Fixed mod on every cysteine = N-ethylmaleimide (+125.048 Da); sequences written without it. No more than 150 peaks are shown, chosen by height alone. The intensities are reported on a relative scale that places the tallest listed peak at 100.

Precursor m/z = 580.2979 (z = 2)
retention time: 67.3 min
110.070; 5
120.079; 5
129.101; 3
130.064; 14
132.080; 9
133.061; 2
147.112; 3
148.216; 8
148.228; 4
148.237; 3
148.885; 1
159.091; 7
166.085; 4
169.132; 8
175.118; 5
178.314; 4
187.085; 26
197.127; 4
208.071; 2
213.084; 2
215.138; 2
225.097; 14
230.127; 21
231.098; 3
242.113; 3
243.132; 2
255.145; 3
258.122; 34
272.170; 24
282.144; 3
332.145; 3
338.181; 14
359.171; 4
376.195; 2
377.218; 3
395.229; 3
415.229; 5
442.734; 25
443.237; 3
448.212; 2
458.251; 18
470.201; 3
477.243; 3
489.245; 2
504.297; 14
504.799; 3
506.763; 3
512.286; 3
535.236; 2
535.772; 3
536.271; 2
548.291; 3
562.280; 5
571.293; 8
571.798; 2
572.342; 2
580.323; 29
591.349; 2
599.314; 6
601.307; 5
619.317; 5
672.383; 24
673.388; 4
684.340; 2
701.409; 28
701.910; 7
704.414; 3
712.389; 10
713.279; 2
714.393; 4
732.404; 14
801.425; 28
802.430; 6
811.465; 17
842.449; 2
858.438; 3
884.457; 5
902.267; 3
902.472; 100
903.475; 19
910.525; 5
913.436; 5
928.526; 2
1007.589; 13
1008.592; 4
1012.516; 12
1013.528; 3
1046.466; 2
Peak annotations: [(175.118, "y1"), (272.170, "y2"), (458.251, "y3"), (672.383, "y5"), (801.425, "y6"), (902.472, "y7"), (258.122, "b2"), (359.171, "b3"), (255.145, "y2-NH3"), (884.457, "y7-H2O"), (442.734, "y7-H2O 2+"), (535.772, "y8-H2O 2+"), (470.201, "b4-H2O"), (684.340, "b6-H2O"), (230.127, "a2"), (571.293, "prec-H2O 2+"), (197.127, "internal TL-H2O"), (215.138, "internal TL"), (231.098, "internal TE"), (332.145, "internal TET"), (159.091, "immonium W"), (443.237, "y7-H2O 2+ isotope"), (536.271, "y8-H2O 2+ isotope"), (571.798, "prec-H2O 2+ isotope"), (673.388, "y5 isotope"), (802.430, "y6 isotope"), (903.475, "y7 isotope")]
Call: AWTETLWPR
Match probability: 0.99
Modifications: none
Molecular formula: C55H78N14O14
Monoisotopic mass: 1158.5822 Da
Precursor mass error: -0.8 ppm
Explained intensity: 49%
Precursor neutral mass: 1158.581 Da
Probably co-isolated: SHLPPSLPVVLSHLDK/3 at m/z 580.33, with y1 147.112, b2 225.097, b3 338.181, y5 599.314, b6 619.317, b7 732.404, y7 811.465, b9 928.526, y9 1007.589

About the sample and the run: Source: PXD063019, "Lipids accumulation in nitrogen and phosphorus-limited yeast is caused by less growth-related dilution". Organisms in this study: Yarrowia lipolytica and Rhodotorula toruloides. Conditions of this sample: strain: IFO0880; material: cells; method: label-free data-dependent acquisition, Orbitrap Fusion Lumos. Proteins were proteolysed with trypsin. Precursors were fragmented using HCD.